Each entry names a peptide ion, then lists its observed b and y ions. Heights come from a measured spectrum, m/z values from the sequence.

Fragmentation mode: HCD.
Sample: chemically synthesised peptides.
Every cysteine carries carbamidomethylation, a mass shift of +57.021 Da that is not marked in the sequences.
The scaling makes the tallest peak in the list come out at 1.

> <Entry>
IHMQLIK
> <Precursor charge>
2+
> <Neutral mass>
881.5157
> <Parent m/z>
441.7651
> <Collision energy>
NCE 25
idx|peak_mz|rel. int.|Annotation
1|147.113|0.235|y1
2|251.150|0.300|b2
3|260.197|0.064|y2
4|373.281|0.019|y3
5|382.191|0.067|b3
6|385.223|1.000|y6++
7|501.340|0.051|y4
8|510.249|0.086|b4
9|623.333|0.208|b5
10|632.380|0.513|y5
11|736.417|0.075|b6
12|769.439|0.080|y6
//

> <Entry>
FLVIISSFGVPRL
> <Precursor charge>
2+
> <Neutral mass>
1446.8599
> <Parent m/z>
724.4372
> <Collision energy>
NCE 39
idx|peak_mz|rel. int.|Annotation
1|132.102|0.074|y1
2|261.160|1.000|b2
3|288.203|0.025|y2
4|360.228|0.305|b3
5|385.256|0.230|y3
6|484.324|0.032|y4
7|541.346|0.099|y5
8|688.414|0.071|y6
9|775.446|0.119|y7
10|862.478|0.408|y8
11|975.562|0.340|y9
12|1088.646|0.208|y10
13|1187.715|0.094|y11
//

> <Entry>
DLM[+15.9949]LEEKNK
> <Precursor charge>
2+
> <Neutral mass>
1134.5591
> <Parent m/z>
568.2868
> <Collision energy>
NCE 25
idx|peak_mz|rel. int.|Annotation
1|147.113|0.146|y1
2|229.118|0.297|b2
3|261.156|0.209|y2
4|376.154|0.451|b3
5|380.714|0.012|y6++
6|389.251|0.221|y3
7|454.231|1.000|y7++
8|489.238|0.104|b4
9|510.773|0.658|y8++
10|518.293|0.257|y4
11|618.280|0.123|b5
12|647.336|0.428|y5
13|747.323|0.105|b6
14|760.420|0.669|y6
15|875.418|0.023|b7
16|907.455|0.430|y7
17|989.461|0.094|b8
//

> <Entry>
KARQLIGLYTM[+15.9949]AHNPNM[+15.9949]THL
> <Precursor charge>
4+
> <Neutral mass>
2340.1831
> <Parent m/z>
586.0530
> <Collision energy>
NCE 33
idx|peak_mz|rel. int.|Annotation
1|132.102|0.185|y1
2|178.624|0.011|b3++
3|200.139|0.020|b2
4|242.653|0.078|b4++
5|269.161|0.597|y2
6|299.195|0.725|b5++
7|355.737|1.000|b6++
8|356.240|0.430|b3
9|364.673|0.199|y6++
10|370.208|0.131|y3
11|384.248|0.321|b7++
12|421.695|0.038|y7++
13|440.790|0.547|b8++
14|484.299|0.083|b4
15|487.880|0.057|y12+++
16|490.224|0.124|y8++
17|500.610|0.122|b13+++
18|522.322|0.116|b9++
19|525.743|0.059|y9++
20|538.624|0.265|b14+++
21|572.846|0.063|b10++
22|597.383|0.427|b5
23|599.261|0.110|y10++
24|608.989|0.074|b16+++
25|631.287|0.047|y5
26|649.784|0.298|y11++
27|658.001|0.040|b17+++
28|681.882|0.049|b12++
29|710.467|0.161|b6
30|714.691|0.030|y18+++
31|728.340|0.586|y6
32|731.316|0.375|y12++
33|738.370|0.168|y19+++
34|767.489|0.195|b7
35|787.858|0.081|y13++
36|816.369|0.443|y14++
37|842.383|0.146|y7
38|872.911|0.038|y15++
39|880.573|0.110|b8
40|979.441|0.053|y8
41|986.498|0.030|b17++
42|1050.479|0.032|y9
//

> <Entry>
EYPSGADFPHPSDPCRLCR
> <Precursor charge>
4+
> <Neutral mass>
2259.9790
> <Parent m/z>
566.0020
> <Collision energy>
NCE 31
idx|peak_mz|rel. int.|Annotation
1|175.119|0.037|y1
2|293.113|0.053|b2
3|387.515|0.018|y9+++
4|431.213|1.000|y6++
5|433.201|0.047|y10+++
6|465.552|0.045|y11+++
7|514.575|0.046|y12+++
8|532.242|0.022|y8++
9|552.917|0.023|y13+++
10|576.596|0.024|y14+++
11|580.769|0.381|y9++
12|595.603|0.096|y15+++
13|624.614|0.191|y16+++
14|649.298|0.070|y10++
15|656.965|0.120|y17+++
16|697.824|0.316|y11++
17|771.359|0.124|y12++
18|828.872|0.053|y13++
19|861.418|0.077|y6
20|864.391|0.009|y14++
21|892.901|0.078|y15++
22|936.417|0.099|y16++
//

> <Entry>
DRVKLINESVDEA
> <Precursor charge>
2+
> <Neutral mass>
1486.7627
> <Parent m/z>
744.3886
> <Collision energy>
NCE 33
idx|peak_mz|rel. int.|Annotation
1|219.098|0.109|y2
2|272.135|0.178|b2
3|334.124|0.166|y3
4|371.204|0.171|b3
5|420.259|0.059|b7++
6|433.193|0.031|y4
7|484.780|0.164|b8++
8|499.299|0.336|b4
9|528.296|0.374|b9++
10|577.830|0.197|b10++
11|612.383|0.386|b5
12|635.344|1.000|b11++
13|686.875|0.042|y12++
14|699.865|0.163|b12++
15|725.467|0.503|b6
16|763.310|0.027|y7
17|839.510|0.271|b7
18|968.552|0.228|b8
19|1055.584|0.186|b9
20|1154.653|0.173|b10
21|1269.680|0.188|b11
//

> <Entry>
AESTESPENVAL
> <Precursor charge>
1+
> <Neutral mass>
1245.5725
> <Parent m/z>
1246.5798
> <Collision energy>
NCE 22
idx|peak_mz|rel. int.|Annotation
1|605.241|0.028|b6
2|642.346|0.460|y6
3|729.378|0.183|y7
4|831.337|0.064|b8
5|858.420|0.029|y8
6|945.380|0.105|b9
7|959.468|0.019|y9
8|1044.448|1.000|b10
9|1046.500|0.037|y10
10|1115.485|0.356|b11
//

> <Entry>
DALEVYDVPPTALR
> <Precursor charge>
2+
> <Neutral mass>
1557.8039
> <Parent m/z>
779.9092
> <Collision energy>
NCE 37
idx|peak_mz|rel. int.|Annotation
1|175.119|0.533|y1
2|187.071|0.437|b2
3|288.203|0.136|y2
4|300.155|0.515|b3
5|359.240|0.097|y3
6|429.198|0.368|b4
7|460.288|0.105|y4
8|654.393|1.000|y6
9|753.462|0.429|y7
10|868.489|0.149|y8
11|1031.552|0.261|y9
12|1130.620|0.099|y10
//

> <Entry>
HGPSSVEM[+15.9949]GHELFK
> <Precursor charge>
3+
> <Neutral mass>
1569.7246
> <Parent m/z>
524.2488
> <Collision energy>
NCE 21
idx|peak_mz|rel. int.|Annotation
1|147.113|0.291|y1
2|195.088|0.466|b2
3|283.140|0.048|b6++
4|294.181|0.150|y2
5|337.187|0.027|y5++
6|347.661|0.082|b7++
7|365.698|0.062|y6++
8|407.265|0.077|y3
9|421.179|0.105|b8++
10|439.215|0.452|y7++
11|449.690|0.036|b9++
12|466.204|0.161|b5
13|503.737|0.342|y8++
14|536.308|0.110|y4
15|553.271|0.040|y9++
16|565.273|0.317|b6
17|582.741|0.304|b11++
18|596.787|0.045|y10++
19|639.283|0.583|b12++
20|673.367|0.052|y5
21|688.829|0.937|y12++
22|694.315|0.255|b7
23|712.817|0.731|b13++
24|717.340|1.000|y13++
25|730.388|0.244|y6
26|877.424|0.154|y7
27|1006.466|0.076|y8
//

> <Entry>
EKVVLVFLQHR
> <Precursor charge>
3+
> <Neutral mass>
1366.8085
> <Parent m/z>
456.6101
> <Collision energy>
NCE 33
idx|peak_mz|rel. int.|Annotation
1|156.593|0.029|y2++
2|175.119|0.327|y1
3|220.622|0.019|y3++
4|258.145|0.091|b2
5|277.164|0.114|y4++
6|312.178|0.300|y2
7|350.698|0.252|y5++
8|357.213|0.138|b3
9|400.232|0.123|y6++
10|408.255|0.018|b7++
11|440.236|0.803|y3
12|456.282|0.123|b4
13|456.774|0.116|y7++
14|506.309|0.080|y8++
15|553.320|0.793|y4
16|555.843|0.053|y9++
17|569.366|0.135|b5
18|597.356|0.005|b10++
19|619.890|0.006|y10++
20|668.434|0.082|b6
21|700.389|1.000|y5
22|799.457|0.302|y6
23|912.541|0.174|y7
24|928.587|0.004|b8
25|1011.610|0.023|y8
//

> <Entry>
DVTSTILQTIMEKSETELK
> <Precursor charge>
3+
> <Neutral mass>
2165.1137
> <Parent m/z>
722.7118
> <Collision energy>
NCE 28
idx|peak_mz|rel. int.|Annotation
1|147.113|0.041|y1
2|215.103|0.283|b2
3|260.197|0.037|y2
4|316.150|0.094|b3
5|482.253|0.015|y8++
6|654.839|0.025|y11++
7|706.362|0.026|y6
8|718.869|0.089|y12++
9|775.411|0.294|y13++
10|831.953|0.184|y14++
11|834.457|0.020|y7
12|882.477|0.325|y15++
13|925.993|0.418|y16++
14|959.504|0.019|b9
15|963.499|0.019|y8
16|976.516|1.000|y17++
17|1094.540|0.032|y9
//

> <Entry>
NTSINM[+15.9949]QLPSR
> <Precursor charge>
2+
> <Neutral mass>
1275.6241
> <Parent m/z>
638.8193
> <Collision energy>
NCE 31
idx|peak_mz|rel. int.|Annotation
1|175.119|0.076|y1
2|216.098|0.339|b2
3|262.151|0.062|y2
4|303.130|0.046|b3
5|359.204|1.000|y3
6|374.195|0.012|y6++
7|416.214|0.008|b4
8|431.216|0.053|y7++
9|472.288|0.154|y4
10|487.758|0.014|y8++
11|530.257|0.011|b5
12|531.274|0.023|y9++
13|581.798|0.009|y10++
14|600.346|0.145|y5
15|677.292|0.030|b6
16|747.382|0.084|y6
17|805.351|0.014|b7
18|861.425|0.413|y7
19|918.435|0.022|b8
20|974.509|0.133|y8
21|1061.541|0.261|y9
//

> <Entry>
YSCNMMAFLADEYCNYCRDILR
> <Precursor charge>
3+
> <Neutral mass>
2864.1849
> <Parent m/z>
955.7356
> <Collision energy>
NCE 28
idx|peak_mz|rel. int.|Annotation
1|175.119|0.036|y1
2|251.103|0.112|b2
3|401.287|0.062|y3
4|411.133|0.061|b3
5|525.176|0.088|b4
6|635.295|0.018|y9++
7|656.217|0.127|b5
8|716.827|0.049|y10++
9|781.348|0.181|y11++
10|787.257|0.031|b6
11|838.861|0.113|y12++
12|858.294|0.027|b7
13|874.380|0.339|y13++
14|930.922|0.391|y14++
15|1004.456|0.649|y15++
16|1039.975|1.000|y16++
17|1105.495|0.885|y17++
18|1171.015|0.336|y18++
19|1228.037|0.325|y19++
20|1308.052|0.111|y20++
21|1351.568|0.081|y21++
//